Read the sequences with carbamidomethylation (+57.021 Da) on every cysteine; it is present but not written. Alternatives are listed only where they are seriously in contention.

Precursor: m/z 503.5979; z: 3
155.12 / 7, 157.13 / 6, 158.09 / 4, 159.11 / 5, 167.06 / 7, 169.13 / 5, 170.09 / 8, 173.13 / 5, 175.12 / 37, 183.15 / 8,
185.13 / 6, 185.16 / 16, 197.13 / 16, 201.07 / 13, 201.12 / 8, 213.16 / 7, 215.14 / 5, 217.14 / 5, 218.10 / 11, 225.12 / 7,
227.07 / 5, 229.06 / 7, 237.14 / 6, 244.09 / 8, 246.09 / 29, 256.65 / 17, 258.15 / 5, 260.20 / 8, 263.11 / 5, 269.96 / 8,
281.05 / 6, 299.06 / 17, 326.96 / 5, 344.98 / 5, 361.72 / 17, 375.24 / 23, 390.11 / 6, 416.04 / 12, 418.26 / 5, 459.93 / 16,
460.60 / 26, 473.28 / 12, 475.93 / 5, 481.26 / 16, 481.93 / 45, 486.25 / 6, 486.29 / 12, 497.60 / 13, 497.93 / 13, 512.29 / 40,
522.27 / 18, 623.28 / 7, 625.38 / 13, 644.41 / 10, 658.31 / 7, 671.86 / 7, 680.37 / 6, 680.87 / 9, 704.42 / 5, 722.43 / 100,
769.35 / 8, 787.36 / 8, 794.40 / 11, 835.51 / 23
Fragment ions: 175.12: y1+ | 375.24: y3+ | 512.29: y4+ | 256.65: y4++ | 625.38: y5+ | 722.43: y6+ | 361.72: y6++ | 835.51: y7+ | 418.26: y7++ | 787.36: b6+ | 158.09: y1-NH3+ | 704.42: y6-H2O+ | 769.35: b6-H2O+ | 497.60: precursor-H2O+++ | 497.93: precursor-H2O+++ isotope
Assignment: M[Oxidation]NM[Oxidation]HKIPLHTVR
Reliability: probable, 90%
Other contenders: MNM[Oxidation]H[Oxidation]KIPLHTVR - outside chance, 10%
Error: -2.2 ppm
Intensity explained: 40%
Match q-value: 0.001
From protein: Double-strand break repair protein MRE11 (MRE11, P49959)
Species: Homo sapiens
Measured neutral mass: 1507.772 Da
Residues whose order the peaks leave open: M1-K5, T10-V11

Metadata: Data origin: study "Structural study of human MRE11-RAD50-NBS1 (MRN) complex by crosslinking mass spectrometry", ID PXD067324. organism=Homo sapiens. Sample conditions: material: purified recombinant MRN complex with ATM and DNA; strain: Expi293F (expression host); treatment: BS3 crosslinking with 80 bp dsDNA, ATP and ATM; extract: in-gel trypsin digest. The enzyme used for digestion was trypsin. MS instrument: Orbitrap Exploris 480. The peak lists were processed by MaxQuant, which moves fragments of known charge to their 1+ m/z.